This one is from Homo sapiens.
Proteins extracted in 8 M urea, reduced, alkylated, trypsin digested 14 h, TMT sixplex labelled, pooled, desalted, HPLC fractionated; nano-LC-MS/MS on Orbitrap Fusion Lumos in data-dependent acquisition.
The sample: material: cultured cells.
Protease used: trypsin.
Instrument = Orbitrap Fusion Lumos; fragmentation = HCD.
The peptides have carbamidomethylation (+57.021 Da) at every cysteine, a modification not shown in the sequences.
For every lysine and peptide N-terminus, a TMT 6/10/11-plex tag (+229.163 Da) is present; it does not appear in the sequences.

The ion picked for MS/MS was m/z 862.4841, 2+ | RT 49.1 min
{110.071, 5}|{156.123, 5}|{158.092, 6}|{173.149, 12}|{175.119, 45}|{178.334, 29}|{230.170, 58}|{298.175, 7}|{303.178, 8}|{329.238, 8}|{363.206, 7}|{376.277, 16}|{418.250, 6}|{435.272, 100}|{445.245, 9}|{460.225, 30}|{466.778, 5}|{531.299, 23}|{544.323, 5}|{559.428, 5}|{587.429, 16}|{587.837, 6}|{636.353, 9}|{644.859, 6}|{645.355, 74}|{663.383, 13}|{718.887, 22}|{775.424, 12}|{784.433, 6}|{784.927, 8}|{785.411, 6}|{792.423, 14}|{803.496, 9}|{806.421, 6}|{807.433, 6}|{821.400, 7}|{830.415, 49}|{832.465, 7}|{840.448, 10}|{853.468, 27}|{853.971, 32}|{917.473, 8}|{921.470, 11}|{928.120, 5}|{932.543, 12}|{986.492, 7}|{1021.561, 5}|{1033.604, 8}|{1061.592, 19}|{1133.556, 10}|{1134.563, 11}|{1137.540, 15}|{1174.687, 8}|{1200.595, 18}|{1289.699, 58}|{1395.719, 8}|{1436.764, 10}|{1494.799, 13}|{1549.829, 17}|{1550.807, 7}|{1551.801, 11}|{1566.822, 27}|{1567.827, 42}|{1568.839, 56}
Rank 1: KSEEEIDFLR 0.99
Elemental formula: C71[13C]8H128N16[15N]2O24
Theoretical neutral mass: 1722.9558 Da
Intensity explained: 56%
Backbone bonds with an ion: 8 of 9
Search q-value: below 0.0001
Protein match: Eukaryotic translation initiation factor 3 subunit L (EIF3L, Q9Y262)
Organism: Homo sapiens
Assignments: {"175.12": "y1 +R", "435.27": "y3 +FL", "663.38": "y5 +ID", "792.42": "y6 +E", "921.47": "y7 +E", "1137.54": "y9 +SE", "587.43": "b1 +K", "803.50": "b3 +SE", "932.54": "b4 +E", "1061.59": "b5 +E", "531.30": "b5++", "1174.69": "b6 +I", "587.84": "b6++", "1289.70": "b7 +D", "645.36": "b7++", "1436.76": "b8 +F", "718.89": "b8++", "1549.83": "b9 +L", "775.42": "b9++", "158.09": "y1-NH3", "418.25": "y3-NH3", "636.35": "b7-H2O++", "559.43": "a1", "853.47": "p-H2O++", "853.97": "p-NH3++", "230.17": "tag ion"}